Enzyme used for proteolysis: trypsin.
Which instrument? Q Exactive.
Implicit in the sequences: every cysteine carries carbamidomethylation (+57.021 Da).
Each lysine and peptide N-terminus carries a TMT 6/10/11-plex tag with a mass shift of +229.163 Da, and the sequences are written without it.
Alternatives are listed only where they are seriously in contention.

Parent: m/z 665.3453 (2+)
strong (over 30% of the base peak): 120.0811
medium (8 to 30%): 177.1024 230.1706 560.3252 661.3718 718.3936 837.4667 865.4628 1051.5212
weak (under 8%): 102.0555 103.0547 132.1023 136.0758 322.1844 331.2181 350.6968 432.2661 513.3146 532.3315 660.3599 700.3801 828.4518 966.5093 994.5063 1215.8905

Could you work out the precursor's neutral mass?
With 1.00728 as the proton mass, (m/z − 1.00728) × 2 = 1328.676 Da.

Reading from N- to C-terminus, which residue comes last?
Leucine or isoleucine, L/I.

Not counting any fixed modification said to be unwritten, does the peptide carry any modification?
No modifications to list.

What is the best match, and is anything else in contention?
TTQTGFEGFL
Confidence: 0.99

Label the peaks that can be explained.
102.0555 (immonium E), 120.0811 (immonium F), 132.1023 (y1+), 230.1706 (intact tag), 331.2181 (b1+), 432.2661 (b2+), 532.3315 (a3+), 560.3252 (b3+), 661.3718 (b4+), 700.3801 (b5-H2O+), 718.3936 (b5+), 837.4667 (a6+), 865.4628 (b6+), 966.5093 (a7+), 994.5063 (b7+), 1051.5212 (b8+)

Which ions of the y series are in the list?
y1.

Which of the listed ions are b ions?
b1, b2, b3, b4, b5, b6, b7 and b8.